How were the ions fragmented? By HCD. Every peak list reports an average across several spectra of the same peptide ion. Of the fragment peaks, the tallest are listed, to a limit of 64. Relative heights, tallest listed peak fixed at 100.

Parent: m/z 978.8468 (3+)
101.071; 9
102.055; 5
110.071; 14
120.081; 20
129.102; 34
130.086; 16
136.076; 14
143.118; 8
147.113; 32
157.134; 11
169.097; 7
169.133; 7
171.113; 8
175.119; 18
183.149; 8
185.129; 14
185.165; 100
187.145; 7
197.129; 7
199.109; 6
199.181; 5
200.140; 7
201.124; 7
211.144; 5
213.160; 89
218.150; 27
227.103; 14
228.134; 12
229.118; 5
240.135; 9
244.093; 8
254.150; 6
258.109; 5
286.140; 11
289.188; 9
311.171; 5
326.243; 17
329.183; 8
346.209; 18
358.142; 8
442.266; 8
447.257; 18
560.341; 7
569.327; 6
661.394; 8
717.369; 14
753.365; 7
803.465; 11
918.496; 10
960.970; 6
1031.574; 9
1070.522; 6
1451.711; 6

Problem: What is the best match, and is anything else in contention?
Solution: LVLADGLIDASAQKPEMIIDAATLTGAAK and a potassium ion in place of a proton (+37.956 Da), position not fixed by the fragments
ID confidence: 99%

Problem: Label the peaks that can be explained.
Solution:
- 147.113: y1
- 218.150: y2
- 289.188: y3
- 346.209: y4
- 447.257: y5
- 560.341: y6
- 661.394: y7
- 803.465: y9
- 918.496: y10
- 1031.574: y11
- 1070.522: y21(2+)
- 213.160: b2
- 326.243: b3
- 569.327: b6
- 717.369: b14(2+)
- 129.102: y1-18
- 130.086: y1-17
- 200.140: y2-18
- 201.124: y2-17
- 329.183: y4-17
- 185.165: a2
- 143.118: int GL-28
- 157.134: int LA-28
- 171.113: int GL
- 185.129: int LA
- 199.109: int PE-28
- 227.103: int PE
- 229.118: int ID
- 244.093: int ADG
- 258.109: int DAA
- 286.140: int DGL
- 358.142: int PEM
- 101.071: Imm-Q
- 102.055: Imm-E

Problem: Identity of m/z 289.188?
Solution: That peak, m/z 289.188, is y3: the last 3 residues (AAK), charge 1+.